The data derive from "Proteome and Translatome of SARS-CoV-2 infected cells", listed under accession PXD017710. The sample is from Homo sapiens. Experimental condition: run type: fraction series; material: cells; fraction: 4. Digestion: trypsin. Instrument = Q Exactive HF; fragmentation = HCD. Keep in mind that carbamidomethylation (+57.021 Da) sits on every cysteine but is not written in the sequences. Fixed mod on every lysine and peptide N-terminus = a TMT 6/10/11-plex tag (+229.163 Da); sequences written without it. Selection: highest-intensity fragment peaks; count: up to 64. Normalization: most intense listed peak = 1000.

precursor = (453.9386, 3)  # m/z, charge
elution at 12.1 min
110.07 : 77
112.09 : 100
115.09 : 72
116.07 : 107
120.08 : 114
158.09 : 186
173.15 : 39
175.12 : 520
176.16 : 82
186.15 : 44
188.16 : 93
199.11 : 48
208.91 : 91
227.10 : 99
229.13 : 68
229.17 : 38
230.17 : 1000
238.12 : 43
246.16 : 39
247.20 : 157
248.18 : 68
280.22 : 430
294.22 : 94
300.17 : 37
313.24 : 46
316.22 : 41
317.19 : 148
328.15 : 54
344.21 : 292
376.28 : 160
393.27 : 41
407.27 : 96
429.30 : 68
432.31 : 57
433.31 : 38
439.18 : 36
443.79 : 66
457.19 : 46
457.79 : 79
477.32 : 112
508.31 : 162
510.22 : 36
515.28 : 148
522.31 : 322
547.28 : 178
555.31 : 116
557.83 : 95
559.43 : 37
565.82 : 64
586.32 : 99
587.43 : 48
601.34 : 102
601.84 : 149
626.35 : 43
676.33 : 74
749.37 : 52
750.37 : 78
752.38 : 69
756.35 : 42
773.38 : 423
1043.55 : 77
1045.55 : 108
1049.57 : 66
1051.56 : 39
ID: KPETEAAR - 99%
Modified residues: only the fixed ones | Calculated mass: 1358.7924 Da | Intensity explained: 48% | Bond coverage: 7 of 7 | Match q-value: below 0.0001 | Protein match: WD repeat-containing protein 5 (WDR5, P61964) | Location: 7-14 | Order not fixed by the main ion series: none
Ion assignments: 112.09 is imm(R-NH3) | 158.09 is y1-NH3 | 175.12 is y1 | 229.13 is y2-NH3 | 230.17 is cleaved tag | 246.16 is y2 | 294.22 is b1(2+) | 300.17 is y3-NH3 | 317.19 is y3 | 328.15 is int. PET | 407.27 is b3(2+) | 457.19 is int. PETE | 457.79 is b4(2+) | 522.31 is b5(2+) | 547.28 is y5 | 557.83 is b6(2+) | 559.43 is a1 | 587.43 is b1 | 676.33 is y6 | 756.35 is y7-NH3 | 773.38 is y7